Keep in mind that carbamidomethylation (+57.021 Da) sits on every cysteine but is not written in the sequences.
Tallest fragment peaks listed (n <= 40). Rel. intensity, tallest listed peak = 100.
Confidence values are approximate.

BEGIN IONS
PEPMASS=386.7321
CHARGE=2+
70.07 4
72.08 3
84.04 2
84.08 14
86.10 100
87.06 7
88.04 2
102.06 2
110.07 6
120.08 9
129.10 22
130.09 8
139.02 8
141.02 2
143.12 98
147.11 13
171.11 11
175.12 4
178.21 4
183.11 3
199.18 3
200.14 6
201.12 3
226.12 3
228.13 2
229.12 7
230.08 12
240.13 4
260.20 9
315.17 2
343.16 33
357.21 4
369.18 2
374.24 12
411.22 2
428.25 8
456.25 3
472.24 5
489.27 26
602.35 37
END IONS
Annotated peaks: {"147.11": "y(1)", "260.20": "y(2)", "374.24": "y(3)", "489.27": "y(4)", "602.35": "y(5)", "171.11": "b(2)", "129.10": "y(1)-H2O", "130.09": "y(1)-NH3", "357.21": "y(3)-NH3", "472.24": "y(4)-NH3", "143.12": "a(2)", "200.14": "NL-CO internal", "201.12": "IN(deam)-CO internal", "228.13": "NL internal", "229.12": "IN(deam) internal", "230.08": "N(deam)N internal", "343.16": "IN(deam)N internal", "456.25": "IN(deam)NL internal", "72.08": "Imm-V", "84.08": "Imm-K-NH3", "86.10": "Imm-L/I", "87.06": "Imm-N"}
Call: VAIN(deam)NLK (almost certain)
PTMs: deamidation on N4 | Monoisotopic mass: 771.4491 Da | Bonds covered: 5 of 6

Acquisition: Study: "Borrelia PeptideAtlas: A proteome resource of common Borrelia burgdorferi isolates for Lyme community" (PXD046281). This sample is of Borreliella burgdorferi origin.